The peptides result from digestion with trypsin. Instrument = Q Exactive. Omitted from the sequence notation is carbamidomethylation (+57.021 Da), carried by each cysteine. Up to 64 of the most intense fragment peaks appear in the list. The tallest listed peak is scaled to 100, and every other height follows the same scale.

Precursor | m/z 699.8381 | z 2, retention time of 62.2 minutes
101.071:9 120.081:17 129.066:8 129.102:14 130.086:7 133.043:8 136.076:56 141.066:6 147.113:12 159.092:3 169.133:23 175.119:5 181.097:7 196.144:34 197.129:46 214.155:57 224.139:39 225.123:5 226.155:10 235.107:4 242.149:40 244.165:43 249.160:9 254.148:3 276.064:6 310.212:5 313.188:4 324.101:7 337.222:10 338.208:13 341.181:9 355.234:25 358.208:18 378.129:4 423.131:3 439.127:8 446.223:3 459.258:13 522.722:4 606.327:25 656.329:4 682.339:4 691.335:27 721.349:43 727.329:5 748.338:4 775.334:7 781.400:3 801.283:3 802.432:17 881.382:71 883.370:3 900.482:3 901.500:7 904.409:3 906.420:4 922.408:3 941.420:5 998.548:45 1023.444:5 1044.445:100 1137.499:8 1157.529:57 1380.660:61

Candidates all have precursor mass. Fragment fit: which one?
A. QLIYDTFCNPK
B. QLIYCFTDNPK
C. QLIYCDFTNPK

Option C, QLIYCDFTNPK. Matched fragment ions of the b and y series: 9 for A, 10 for B and 12 for C.

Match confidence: 0.99
Annotation: y8 at 1044.445; y7 at 881.382; y9 at 1157.529; a2 at 214.155; Y immonium at 136.076; y2 at 244.165; y6 at 721.349; b2 at 242.149; b2-H2O at 224.139; y5 at 606.327; b3 at 355.234; y3 at 358.208; F immonium at 120.081; y1-H2O at 129.102; y4 at 459.258; b3-NH3 at 338.208; y1 at 147.113; b3-H2O at 337.222; y2-H2O at 226.155; y3-NH3 at 341.181; a1 at 101.071; internal-YCD at 439.127; b9-H2O at 1137.499; C(cam) immonium at 133.043; internal-YC at 324.101; y1-NH3 at 130.086; internal-CD at 276.064; b2-NH3 at 225.123; y8 2+ at 522.722; internal-CDF at 423.131; b7-H2O at 922.408